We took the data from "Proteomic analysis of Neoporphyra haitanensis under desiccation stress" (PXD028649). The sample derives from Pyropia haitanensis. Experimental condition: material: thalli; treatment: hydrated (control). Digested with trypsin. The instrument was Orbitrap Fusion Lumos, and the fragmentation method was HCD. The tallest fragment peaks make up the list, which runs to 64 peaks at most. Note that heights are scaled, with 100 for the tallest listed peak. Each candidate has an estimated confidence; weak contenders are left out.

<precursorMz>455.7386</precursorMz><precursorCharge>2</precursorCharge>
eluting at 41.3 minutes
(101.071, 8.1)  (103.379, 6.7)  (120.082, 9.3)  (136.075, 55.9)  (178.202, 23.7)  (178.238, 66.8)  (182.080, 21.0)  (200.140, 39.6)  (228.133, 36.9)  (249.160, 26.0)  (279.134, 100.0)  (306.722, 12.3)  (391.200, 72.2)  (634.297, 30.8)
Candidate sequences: {"NLYIQPY": "probable, 95%"}
Monoisotopic mass: 909.4596 Da; Mass error: +3.3 ppm; Cleavages seen: 4 of 6; Measured neutral mass: 909.463 Da; Specificity: one end was not made by the enzyme
What each peak is:
(101.071, 8.1) [immonium Q]  (103.379, 6.7) [unassigned]  (120.082, 9.3) [unassigned]  (136.075, 55.9) [immonium Y]  (178.202, 23.7) [unassigned]  (178.238, 66.8) [unassigned]  (182.080, 21.0) [y1]  (200.140, 39.6) [a2]  (228.133, 36.9) [b2]  (249.160, 26.0) [unassigned]  (279.134, 100.0) [y2]  (306.722, 12.3) [unassigned]  (391.200, 72.2) [b3]  (634.297, 30.8) [unassigned]